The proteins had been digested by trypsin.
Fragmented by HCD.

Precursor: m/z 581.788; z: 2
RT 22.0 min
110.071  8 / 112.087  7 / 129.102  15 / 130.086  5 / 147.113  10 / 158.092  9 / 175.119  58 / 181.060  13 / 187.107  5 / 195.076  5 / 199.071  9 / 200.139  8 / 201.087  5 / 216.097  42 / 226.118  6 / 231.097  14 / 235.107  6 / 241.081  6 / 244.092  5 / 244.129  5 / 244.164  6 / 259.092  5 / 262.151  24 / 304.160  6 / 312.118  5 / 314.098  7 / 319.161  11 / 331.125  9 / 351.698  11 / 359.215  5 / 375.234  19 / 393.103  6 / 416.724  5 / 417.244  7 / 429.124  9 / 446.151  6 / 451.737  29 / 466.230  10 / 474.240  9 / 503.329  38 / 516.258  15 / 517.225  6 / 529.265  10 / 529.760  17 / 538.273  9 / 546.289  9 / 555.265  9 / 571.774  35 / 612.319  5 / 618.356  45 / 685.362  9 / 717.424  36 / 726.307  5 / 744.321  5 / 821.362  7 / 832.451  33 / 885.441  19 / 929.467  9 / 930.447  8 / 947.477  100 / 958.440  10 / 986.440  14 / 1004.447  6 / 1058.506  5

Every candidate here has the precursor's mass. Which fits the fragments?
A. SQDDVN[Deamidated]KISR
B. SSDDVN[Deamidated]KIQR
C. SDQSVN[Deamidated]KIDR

A
The counts of b and y ions that match are 14 for A, 2 for B and 6 for C.

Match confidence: 0.99
Annotation: 175.119 y1; 262.151 y2; 375.234 y3; 503.329 y4; 618.356 y5; 717.424 y6; 359.215 y6++; 832.451 y7; 947.477 y8; 474.240 y8++; 538.273 y9++; 216.097 b2; 331.125 b3; 446.151 b4; 158.092 y1-NH3; 929.467 y8-H2O; 930.447 y8-NH3; 1058.506 y9-NH3; 529.265 y9-H2O++; 529.760 y9-NH3++; 199.071 b2-NH3; 314.098 b3-NH3; 429.124 b4-NH3; 244.092 QD internal; 244.129 N[Deamidated]K internal; 112.087 imm(R-NH3)